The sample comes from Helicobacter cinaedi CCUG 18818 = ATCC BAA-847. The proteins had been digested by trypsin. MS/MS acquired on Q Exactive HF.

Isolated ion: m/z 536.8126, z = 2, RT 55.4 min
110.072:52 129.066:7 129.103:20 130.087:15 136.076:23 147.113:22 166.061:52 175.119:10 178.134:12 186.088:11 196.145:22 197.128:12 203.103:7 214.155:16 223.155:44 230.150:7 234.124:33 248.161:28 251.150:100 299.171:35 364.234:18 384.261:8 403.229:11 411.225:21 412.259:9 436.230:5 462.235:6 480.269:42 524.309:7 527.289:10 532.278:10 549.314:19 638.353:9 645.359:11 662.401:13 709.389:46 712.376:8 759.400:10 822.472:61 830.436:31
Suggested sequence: IHIANLYTK
Confidence: high
PTMs: none; Precursor error: +2.8 ppm; Intensity explained: 71%; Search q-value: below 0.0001; Protein match: Acyl-CoA dehydrogenase (HCBAA847_0506, A0AAI8QGJ6); Position in protein: 278-286; Neutral mass: 1071.611 Da; Residues the ladder does not order: none
Ion assignments:
110.07 → imm H
129.10 → y1-H2O
130.09 → y1-NH3
136.08 → imm Y
147.11 → y1
186.09 → AN internal
223.16 → a2
230.15 → y2-H2O
248.16 → y2
251.15 → b2
299.17 → IAN internal
364.23 → b3
403.23 → y7-NH3²⁺
411.23 → y3
412.26 → IANL internal
436.23 → HIAN internal
462.24 → ANLY internal
480.27 → y8²⁺
524.31 → y4
549.31 → b5
638.35 → y5
662.40 → b6
709.39 → y6
822.47 → y7